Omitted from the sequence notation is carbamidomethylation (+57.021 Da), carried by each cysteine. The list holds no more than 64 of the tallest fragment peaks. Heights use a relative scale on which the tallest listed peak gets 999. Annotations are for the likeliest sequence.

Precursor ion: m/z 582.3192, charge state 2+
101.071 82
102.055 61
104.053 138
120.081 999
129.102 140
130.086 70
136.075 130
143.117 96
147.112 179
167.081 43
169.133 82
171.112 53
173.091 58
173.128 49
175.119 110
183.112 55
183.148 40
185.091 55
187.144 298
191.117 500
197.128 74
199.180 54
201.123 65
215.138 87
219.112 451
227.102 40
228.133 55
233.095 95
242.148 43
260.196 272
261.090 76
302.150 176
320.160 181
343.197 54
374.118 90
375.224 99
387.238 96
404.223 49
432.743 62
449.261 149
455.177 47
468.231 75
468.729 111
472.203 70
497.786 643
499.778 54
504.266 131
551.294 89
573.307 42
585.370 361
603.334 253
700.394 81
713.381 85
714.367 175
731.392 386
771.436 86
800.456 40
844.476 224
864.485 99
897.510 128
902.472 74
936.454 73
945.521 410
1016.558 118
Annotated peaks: 147.11 [y1 +K], 260.20 [y2 +L], 375.22 [y3 +D], 504.27 [y4 +E], 603.33 [y5 +V], 731.39 [y6 +Q], 844.48 [y7 +I], 945.52 [y8 +T], 1016.56 [y9 +A], 219.11 [b2 +FA], 320.16 [b3 +T], 129.10 [y1-H2O], 130.09 [y1-NH3], 713.38 [y6-H2O], 714.37 [y6-NH3], 499.78 [y9-H2O^2], 302.15 [b3-H2O], 191.12 [a2], 573.31 [prec-H2O^2], 173.09 [int. AT], 187.14 [int. TI-CO], 197.13 [int. TI-H2O], 215.14 [int. TI], 228.13 [int. QV], 242.15 [int. IQ], 343.20 [int. TIQ], 472.20 [int. QVED], 101.07 [Q immonium], 102.06 [E immonium], 120.08 [F immonium]
Suggested sequence: FATIQVEDLK
Confidence: 99%
Formula: C53H86N12O17 | Error: +0.4 ppm | Matched intensity: 62% | Bond coverage: 9 of 9 | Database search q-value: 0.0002 | Protein match: Uncharacterized protein (AXG93_3036s1310, A0A176W7N3) | Organism: Marchantia polymorpha | Precursor neutral mass: 1162.624 Da | Order taken from the database: none

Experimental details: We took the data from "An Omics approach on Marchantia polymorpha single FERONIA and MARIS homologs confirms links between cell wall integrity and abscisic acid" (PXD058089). The sample originates from Marchantia polymorpha. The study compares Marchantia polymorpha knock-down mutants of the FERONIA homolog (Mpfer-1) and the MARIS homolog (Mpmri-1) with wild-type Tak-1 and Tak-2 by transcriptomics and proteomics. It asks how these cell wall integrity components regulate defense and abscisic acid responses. The digestion used trypsin. Instrument and fragmentation method: Q Exactive Plus, HCD.